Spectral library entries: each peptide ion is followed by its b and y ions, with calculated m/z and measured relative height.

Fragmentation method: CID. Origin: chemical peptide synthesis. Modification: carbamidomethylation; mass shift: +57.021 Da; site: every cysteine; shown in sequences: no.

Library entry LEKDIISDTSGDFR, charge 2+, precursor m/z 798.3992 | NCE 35
243.134	1	b2
322.187	53	y2
371.229	4	b3
399.175	1	y7^2
400.232	1	b7^2
437.214	2	y3
486.256	18	b4
494.236	3	y4
499.233	1	y9^2
508.269	1	b9^2
551.785	1	b10^2
580.296	1	b11^2
581.268	14	y5
599.340	28	b5
613.288	1	y11^2
637.809	1	b12^2
677.336	60	y12^2
682.315	39	y6
711.343	1	b13^2
712.424	34	b6
741.857	5	y13^2
799.456	1	b7
884.374	100	y8
914.483	17	b8
997.458	87	y9
1015.531	5	b9
1102.563	4	b10
1110.543	29	y10
1159.584	2	b11
1225.570	35	y11
1274.611	47	b12
1353.664	4	y12
1421.679	2	b13
1482.707	1	y13

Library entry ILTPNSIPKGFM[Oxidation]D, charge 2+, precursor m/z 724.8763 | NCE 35
227.175	3	b2
281.080	3	y2
328.223	10	b3
412.205	3	y7^2
425.276	1	b4
428.149	1	y3
485.170	1	y4
511.306	1	b10^2
539.319	3	b5
561.268	100	y10^2
584.840	2	b11^2
611.792	80	y11^2
613.265	5	y5
626.351	5	b6
658.358	21	b12^2
668.334	8	y12^2
710.318	46	y6
739.435	9	b7
823.402	8	y7
836.488	1	b8
910.434	9	y8
964.583	2	b9
1021.604	1	b10
1024.477	3	y9
1121.530	42	y10
1168.672	2	b11
1222.577	8	y11

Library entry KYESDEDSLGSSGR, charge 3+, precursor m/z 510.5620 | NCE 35
160.090	1	y3^2
175.119	1	y1
211.108	1	b3^2
232.117	4	y5^2
232.140	4	y2
288.659	4	y6^2
292.166	1	b2
312.137	1	b5^2
319.172	6	y3
332.175	2	y7^2
376.659	1	b6^2
406.204	16	y4
421.208	2	b3
434.172	2	b7^2
454.209	1	y9^2
463.226	100	y5
477.688	12	b8^2
508.240	1	b4
511.723	2	y10^2
534.230	35	b9^2
555.239	1	y11^2
562.741	21	b10^2
576.310	4	y6
606.257	8	b11^2
619.760	1	y12^2
623.267	1	b5
649.773	6	b12^2
663.342	3	y7
678.284	1	b13^2
701.292	1	y13^2
752.310	2	b6
778.369	1	y8
867.337	3	b7
907.412	1	y9
954.369	14	b8
1022.439	1	y10
1067.453	1	b9
1109.471	1	y11
1124.474	1	b10

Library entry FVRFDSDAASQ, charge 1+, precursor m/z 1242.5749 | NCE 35
376.183	1	y4
403.245	3	b3
491.210	1	y5
550.314	2	b4
578.242	1	y6
665.341	45	b5
693.269	1	y7
752.373	3	b6
840.337	1	y8
867.400	100	b7
938.437	5	b8
996.438	2	y9
1009.474	6	b9
1095.506	2	y10
1096.506	11	b10

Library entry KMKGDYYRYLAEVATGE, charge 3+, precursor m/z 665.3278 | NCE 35
205.082	5	y2
223.133	1	b4^2
260.143	1	b2
306.130	10	y3
362.178	1	b6^2
377.167	5	y4
388.238	1	b3
445.259	1	b4
476.235	3	y5
521.761	2	b8^2
554.785	1	y10^2
560.286	2	b5
603.292	1	b9^2
605.278	3	y6
636.317	2	y11^2
659.834	1	b10^2
676.315	1	y7
695.353	11	b11^2
717.849	1	y12^2
723.349	1	b6
759.874	28	b12^2
775.362	1	y13^2
789.399	2	y8
809.408	63	b13^2
844.927	100	b14^2
867.920	4	y15^2
886.413	14	b7
895.451	79	b15^2
923.961	38	b16^2
933.441	6	y16^2
952.462	1	y9
1042.514	2	b8
1108.563	1	y10
1271.627	1	y11
1318.661	1	b10
1434.690	1	y12
1617.809	1	b13

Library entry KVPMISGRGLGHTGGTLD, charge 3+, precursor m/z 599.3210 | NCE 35
228.171	5	b2
247.129	1	y2
285.178	1	b5^2
325.223	1	b3
328.694	1	b6^2
348.177	1	y3
350.667	1	y7^2
357.204	1	b7^2
379.177	1	y8^2
405.198	1	y4
435.255	1	b8^2
435.719	1	y9^2
456.264	1	b4
462.219	1	y5
464.230	1	y10^2
520.308	1	b10^2
542.281	1	y11^2
563.267	2	y6
569.348	1	b5
570.791	1	y12^2
614.307	1	y13^2
617.348	2	b12^2
656.380	1	b6
667.872	2	b13^2
670.849	4	y14^2
696.382	2	b14^2
700.326	1	y7
713.401	1	b7
724.893	1	b15^2
736.370	2	y15^2
757.348	2	y8
784.896	100	y16^2
831.959	4	b17^2
834.430	35	y17^2
869.503	1	b8
870.432	1	y9
926.524	1	b9
927.453	1	y10
1039.608	1	b10
1083.554	1	y11
1096.630	1	b11
1140.576	1	y12
1227.608	1	y13
1340.692	1	y14
1391.758	1	b14
1471.732	1	y15

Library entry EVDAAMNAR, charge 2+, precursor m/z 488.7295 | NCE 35
175.119	18	y1
229.118	20	b2
246.123	28	y4^2
246.156	28	y2
281.642	1	y5^2
317.160	9	y6^2
344.145	6	b3
360.199	92	y3
374.674	25	y7^2
415.182	10	b4
424.208	5	y8^2
491.239	2	y4
562.277	100	y5
617.260	5	b6
633.314	21	y6
731.303	2	b7
748.341	52	y7
802.340	4	b8
847.409	1	y8

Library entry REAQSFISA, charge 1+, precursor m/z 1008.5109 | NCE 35
286.151	2	b2
357.188	12	b3
437.239	1	y4
485.247	14	b4
524.271	5	y5
572.279	19	b5
719.347	21	b6
723.367	2	y7
832.431	53	b7
919.463	100	b8